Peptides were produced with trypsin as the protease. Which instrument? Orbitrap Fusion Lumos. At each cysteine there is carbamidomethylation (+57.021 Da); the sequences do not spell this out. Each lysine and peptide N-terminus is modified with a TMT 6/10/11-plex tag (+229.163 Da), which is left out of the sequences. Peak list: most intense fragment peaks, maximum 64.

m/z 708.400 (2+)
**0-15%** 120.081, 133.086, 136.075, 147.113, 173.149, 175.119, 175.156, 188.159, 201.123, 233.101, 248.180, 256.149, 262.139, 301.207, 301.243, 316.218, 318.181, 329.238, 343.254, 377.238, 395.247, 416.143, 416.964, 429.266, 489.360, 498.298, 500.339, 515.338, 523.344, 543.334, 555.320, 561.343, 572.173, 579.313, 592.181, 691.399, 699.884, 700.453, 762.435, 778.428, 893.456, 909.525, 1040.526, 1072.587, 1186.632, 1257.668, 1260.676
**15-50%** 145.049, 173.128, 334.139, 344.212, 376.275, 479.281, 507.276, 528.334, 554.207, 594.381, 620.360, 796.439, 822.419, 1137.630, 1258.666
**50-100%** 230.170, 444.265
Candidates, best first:
1. NYLSDAFK	very strong, 99%
Theoretical neutral mass: 1414.7862 Da
Matched intensity: 49%
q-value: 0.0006
Stretches of unproven order: S4-D5
Assigned peaks:
imm. F 120.081
imm. Y 136.075
cleaved tag 230.170
a1 316.218
internal DAF 334.139
b1 344.212
y1 376.275
a2 479.281
b2 507.276
y2 523.344
y3 594.381
b3 620.360
y4-H2O 691.399
precursor-NH3++ 699.884
y5-H2O 778.428
y5 796.439
b5 822.419
b6 893.456
y6 909.525
b7 1040.526
y7 1072.587